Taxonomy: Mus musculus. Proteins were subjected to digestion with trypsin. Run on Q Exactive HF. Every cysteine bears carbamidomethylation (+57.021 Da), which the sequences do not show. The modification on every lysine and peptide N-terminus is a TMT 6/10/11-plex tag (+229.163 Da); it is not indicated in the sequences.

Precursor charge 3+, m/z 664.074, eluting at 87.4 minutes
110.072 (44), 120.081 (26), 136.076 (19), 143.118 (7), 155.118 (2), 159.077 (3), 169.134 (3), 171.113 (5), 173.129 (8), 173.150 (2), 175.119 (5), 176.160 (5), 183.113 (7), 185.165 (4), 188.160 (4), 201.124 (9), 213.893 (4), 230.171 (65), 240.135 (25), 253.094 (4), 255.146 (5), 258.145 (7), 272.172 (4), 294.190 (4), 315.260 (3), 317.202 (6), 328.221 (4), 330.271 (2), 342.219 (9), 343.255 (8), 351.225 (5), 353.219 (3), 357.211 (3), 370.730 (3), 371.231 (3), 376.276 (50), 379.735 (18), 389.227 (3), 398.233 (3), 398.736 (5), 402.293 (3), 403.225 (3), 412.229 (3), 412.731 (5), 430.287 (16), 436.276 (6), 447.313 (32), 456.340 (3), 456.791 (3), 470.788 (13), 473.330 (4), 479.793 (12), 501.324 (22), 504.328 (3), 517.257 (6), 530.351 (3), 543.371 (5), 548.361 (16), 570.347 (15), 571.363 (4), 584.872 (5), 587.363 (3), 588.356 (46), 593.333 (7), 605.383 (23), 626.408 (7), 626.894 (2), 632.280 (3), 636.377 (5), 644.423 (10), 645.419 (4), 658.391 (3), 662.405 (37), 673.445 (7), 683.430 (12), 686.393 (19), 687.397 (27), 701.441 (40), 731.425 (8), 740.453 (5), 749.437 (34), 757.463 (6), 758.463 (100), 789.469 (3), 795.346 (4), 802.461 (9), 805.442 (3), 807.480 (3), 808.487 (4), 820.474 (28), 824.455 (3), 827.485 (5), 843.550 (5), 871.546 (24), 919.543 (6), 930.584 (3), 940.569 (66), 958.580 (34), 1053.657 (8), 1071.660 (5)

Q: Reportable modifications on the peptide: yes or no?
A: None.

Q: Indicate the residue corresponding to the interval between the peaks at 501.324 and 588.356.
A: The peaks are 87.032 apart, matching serine (S) with residue mass 87.032.

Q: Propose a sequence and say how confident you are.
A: SLASLGLSLVASGGTAK, probability 0.99

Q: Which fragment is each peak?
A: int(LG-CO) (143.118), int(AS) (159.077), int(LG) (171.113), int(SL-CO) (173.129), int(SL-H2O) (183.113), int(SL) (201.124), cleaved tag (230.171), int(SLG-H2O) (240.135), int(SLG) (258.145), y(4)-H2O++ (294.190), b(1) (317.202), int(SLGL) (371.231), y(1) (376.276), a(2) (402.293), b(2) (430.287), y(2) (447.313), a(3) (473.330), b(3) (501.324), y(3)-H2O (530.351), y(3) (548.361), b(4)-H2O (570.347), b(4) (588.356), y(4) (605.383), y(12)-H2O++ (636.377), p-NH3+++ (658.391), y(5) (662.405), a(5) (673.445), b(5)-H2O (683.430), b(5) (701.441), y(6)-H2O (731.425), b(6)-H2O (740.453), y(6) (749.437), b(6) (758.463), y(7)-H2O (802.461), y(7) (820.474), a(7) (843.550), b(7) (871.546), y(8) (919.543), a(8) (930.584), b(8)-H2O (940.569), b(8) (958.580), b(9)-H2O (1053.657), b(9) (1071.660)

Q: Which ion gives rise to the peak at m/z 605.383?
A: m/z 605.383 is due to y(4), that is, the last 4 residues (GTAK), charge 1+.

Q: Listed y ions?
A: y1, y2, y3, y4, y5, y6, y7 and y8.

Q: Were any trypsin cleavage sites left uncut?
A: No missed sites.

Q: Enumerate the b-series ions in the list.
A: b1, b2, b3, b4, b5, b6, b7, b8 and b9.